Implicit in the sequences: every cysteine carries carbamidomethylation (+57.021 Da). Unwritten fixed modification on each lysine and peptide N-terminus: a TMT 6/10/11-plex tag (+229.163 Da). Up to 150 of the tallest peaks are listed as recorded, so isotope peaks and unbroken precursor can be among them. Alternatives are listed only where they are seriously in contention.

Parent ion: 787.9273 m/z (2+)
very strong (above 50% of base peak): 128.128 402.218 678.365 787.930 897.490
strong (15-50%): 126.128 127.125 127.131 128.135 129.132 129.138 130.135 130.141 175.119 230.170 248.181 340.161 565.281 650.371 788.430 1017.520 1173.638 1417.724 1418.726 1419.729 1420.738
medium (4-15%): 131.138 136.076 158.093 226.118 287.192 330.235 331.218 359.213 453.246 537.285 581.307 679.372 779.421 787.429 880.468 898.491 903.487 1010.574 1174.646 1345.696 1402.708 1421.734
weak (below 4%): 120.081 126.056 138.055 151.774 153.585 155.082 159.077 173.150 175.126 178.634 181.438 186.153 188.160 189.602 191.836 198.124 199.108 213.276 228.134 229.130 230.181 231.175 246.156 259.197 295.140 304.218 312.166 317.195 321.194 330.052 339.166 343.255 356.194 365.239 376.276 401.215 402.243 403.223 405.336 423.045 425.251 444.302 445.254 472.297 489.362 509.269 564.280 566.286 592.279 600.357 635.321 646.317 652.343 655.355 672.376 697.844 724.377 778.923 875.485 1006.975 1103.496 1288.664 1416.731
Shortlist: {"GDYLPQNIQAAR": "firm, 99%"}
Modifications: only the fixed ones
Theoretical neutral mass: 1573.8415 Da
Precursor mass error: -1.0 ppm
Intensity explained: 78%
Backbone bonds with an ion: 10 of 11
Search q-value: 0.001
Protein's organism: Homo sapiens
Order not shown by the fragments: P5-Q6
Peaks accounted for:
787.930 p++
402.218 b2
678.365 b4
128.128 reporter
897.490 y8
230.170 cleaved tag
788.430 p++ M+1
130.141 reporter
128.135 reporter
1173.638 y10
565.281 b3
126.128 reporter
127.131 reporter
175.119 y1
127.125 reporter
340.161 internal-PQN
129.132 reporter
650.371 a4
130.135 reporter
129.138 reporter
1017.520 b7
1010.574 y9
226.118 internal-PQ
131.138 reporter
537.285 a3
898.491 y8 M+1
1174.646 y10 M+1
679.372 b4 M+1
453.246 internal-LPQN
136.076 Imm-Y
581.307 internal-PQNIQ
779.421 p-NH3++
158.093 y1-NH3
287.192 b1
880.468 y8-NH3
672.376 y6
1288.664 y11
566.286 b3 M+1
445.254 y4
655.355 y6-NH3
246.156 y2
403.223 b2 M+1
778.923 p-H2O++
356.194 internal-QNI
229.130 y2-NH3
317.195 y3
259.197 a1
652.343 internal-PQNIQA
231.175 cleaved tag M+1
198.124 internal-PQ-CO
228.134 internal-NI

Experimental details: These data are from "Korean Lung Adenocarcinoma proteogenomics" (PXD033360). Sample species: Homo sapiens. Protease: trypsin. Recorded with HCD fragmentation (instrument: Q Exactive).